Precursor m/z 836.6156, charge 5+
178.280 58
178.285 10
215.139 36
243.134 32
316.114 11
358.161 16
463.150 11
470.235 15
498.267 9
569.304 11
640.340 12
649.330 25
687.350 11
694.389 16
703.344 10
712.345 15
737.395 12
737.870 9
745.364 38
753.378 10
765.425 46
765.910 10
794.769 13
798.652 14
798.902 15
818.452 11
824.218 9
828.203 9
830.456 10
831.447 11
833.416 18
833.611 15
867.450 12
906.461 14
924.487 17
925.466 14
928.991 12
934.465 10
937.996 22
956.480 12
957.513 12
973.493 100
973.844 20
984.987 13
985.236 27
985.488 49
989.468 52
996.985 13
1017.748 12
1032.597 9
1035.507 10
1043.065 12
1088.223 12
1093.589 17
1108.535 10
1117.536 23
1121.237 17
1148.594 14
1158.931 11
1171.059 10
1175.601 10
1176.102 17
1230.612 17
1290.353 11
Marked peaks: a2 at 215.139 | b2 at 243.134 | int(EDA) at 316.114 | b3 at 358.161 | int(DAEM[+15.9949]) at 463.150 | y5 at 649.330 | b19³⁺ at 712.345 | b20³⁺ at 745.364 | y23³⁺ at 867.450 | y17²⁺ at 973.493 | y8 at 989.468 | b20-H2O²⁺ at 1108.535 | y9 at 1117.536 | y30³⁺ at 1121.237 | y31³⁺ at 1158.931 | y21²⁺ at 1175.601 | y21²⁺ 13C at 1176.102 | y10 at 1230.612
Assignment: LEDAEM[+15.9949]ITDDIFGLHIPAHVPGVPDHILQPENTWTNK 0.90
Matched intensity: 39%
Backbone bonds with an ion: 12 of 36
Taxon: Bacillus subtilis
Measured neutral mass: 4178.042 Da

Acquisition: The analysed material came from Bacillus subtilis subsp. subtilis str. 168. Sample conditions: strain: 168; material: cells, soluble proteome; treatment: in-cell crosslinking with DSSO; extract: crosslinked peptides enriched by cation exchange and size exclusion chromatography. Cleavage enzyme: trypsin. The instrument was Orbitrap Fusion Lumos.